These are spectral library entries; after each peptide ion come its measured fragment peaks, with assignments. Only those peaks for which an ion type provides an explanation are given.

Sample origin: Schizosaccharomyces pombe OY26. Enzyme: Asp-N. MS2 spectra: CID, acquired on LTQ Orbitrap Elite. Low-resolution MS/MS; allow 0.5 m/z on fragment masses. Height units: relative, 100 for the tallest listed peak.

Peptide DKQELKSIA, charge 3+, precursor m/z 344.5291
244.2 2 b2
251.1 4 b4++
307.8 3 b5++
354.3 2 b3-H2O
418.3 8 y4
419.3 2 y4 13C
463.2 17 b8-H2O++ or b8-NH3++
471.9 100 b8++
501.3 4 b4
614.4 4 b5
Confidence: confident

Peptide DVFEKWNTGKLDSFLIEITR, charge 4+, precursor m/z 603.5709
215.1 5 b2
276.3 4 y2
316.2 12 y5++
389.3 41 y3
390.5 6 y3 13C
500.4 6 y4-H2O
518.3 85 y4
519.3 21 y4 13C
547.6 4 y9++
631.4 55 y5
675.5 14 b17+++
727.3 16 y18-H2O+++ or y6-NH3
733.4 76 y18+++
744.5 4 y6
834.8 100 b14++
890.8 33 b15++
948.0 21 b16++
1012.4 13 b17++
1020.5 4 b8
Confidence: confident

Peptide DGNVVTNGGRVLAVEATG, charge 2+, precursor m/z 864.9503
377.1 13 y4
627.5 45 b13++
677.0 39 b14++
741.5 42 b15++
777.1 40 b16++
807.4 24 y17++
827.6 81 b17++
970.3 15 b10
972.2 33 y10
1182.5 36 b12
1183.6 19 b12 13C
1253.7 28 b13
1254.6 15 b13 13C
1352.7 100 b14
1353.7 41 b14 13C
Confidence: confident

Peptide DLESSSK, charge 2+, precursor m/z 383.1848
201.1 59 a2
211.0 2 b2-H2O
229.1 36 b2
321.1 9 y3
340.1 8 b3-H2O
358.3 3 b3
408.2 33 y4
409.2 5 y4 13C
519.2 5 y5-H2O
537.2 100 y5
538.2 21 y5 13C
Confidence: confident

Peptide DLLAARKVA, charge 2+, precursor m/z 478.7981
201.1 78 a2
229.1 52 b2
342.2 22 b3
364.9 80 y7++
413.3 7 b4
421.4 52 y8++
434.4 92 b8++
526.3 16 y5-H2O
544.3 49 y5
545.3 12 y5 13C
615.4 100 y6
616.4 29 y6 13C
640.4 11 b6
728.5 38 y7
729.5 16 y7 13C
768.4 22 b7
Confidence: confident